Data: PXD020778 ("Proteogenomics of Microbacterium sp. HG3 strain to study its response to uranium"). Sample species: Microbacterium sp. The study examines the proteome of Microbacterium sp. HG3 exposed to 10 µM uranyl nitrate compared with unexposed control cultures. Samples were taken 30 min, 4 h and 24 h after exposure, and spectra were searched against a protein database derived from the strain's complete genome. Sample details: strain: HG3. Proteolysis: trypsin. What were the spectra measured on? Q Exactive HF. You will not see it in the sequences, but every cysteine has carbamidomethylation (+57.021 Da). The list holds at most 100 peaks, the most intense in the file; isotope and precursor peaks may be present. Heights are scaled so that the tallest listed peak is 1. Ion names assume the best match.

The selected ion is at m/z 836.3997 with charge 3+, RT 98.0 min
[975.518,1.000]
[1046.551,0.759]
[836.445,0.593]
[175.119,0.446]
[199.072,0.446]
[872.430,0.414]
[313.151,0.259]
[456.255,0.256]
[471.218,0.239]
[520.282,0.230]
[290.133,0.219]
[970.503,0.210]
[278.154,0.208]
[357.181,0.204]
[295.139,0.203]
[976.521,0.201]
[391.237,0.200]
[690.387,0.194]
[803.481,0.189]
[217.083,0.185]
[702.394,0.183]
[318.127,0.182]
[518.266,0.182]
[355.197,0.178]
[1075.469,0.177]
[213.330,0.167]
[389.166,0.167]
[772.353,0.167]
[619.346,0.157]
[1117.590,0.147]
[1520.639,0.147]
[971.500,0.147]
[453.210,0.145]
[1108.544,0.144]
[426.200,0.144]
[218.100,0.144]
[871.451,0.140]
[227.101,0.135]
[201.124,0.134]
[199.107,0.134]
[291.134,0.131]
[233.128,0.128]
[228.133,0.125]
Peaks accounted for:
278.154: y2 +MK
391.237: y3 +L
520.282: y4 +E
619.346: y5 +V
690.387: y6 +A
803.481: y7 +L
975.518: y9 +GD
1046.551: y10 +A
1117.590: y11 +A
357.181: b4
471.218: b5 +N
1075.469: b11
453.210: b5-H2O
228.133: a3
199.072: internal SE-H2O
199.107: internal PT
217.083: internal SE
295.139: internal PTN-H2O
313.151: internal PTN
976.521: y9 isotope
Peptide: ASPTNPYSEAGVDTAAGDLAVELMK - 99%
Modifications: none
Molecular formula: C107H171N27O40S
Precursor mass error: -5.0 ppm
Intensity explained: 53%
Backbone bonds with an ion: 12 of 24
Protein: Phosphoribosylformylglycinamidine cyclo-ligase (purM, A0AAJ6APH3)
Location: 3-27
Residues whose order the peaks leave open: A1-T4, P6-G11, V12-T14, G17-D18, M24-K25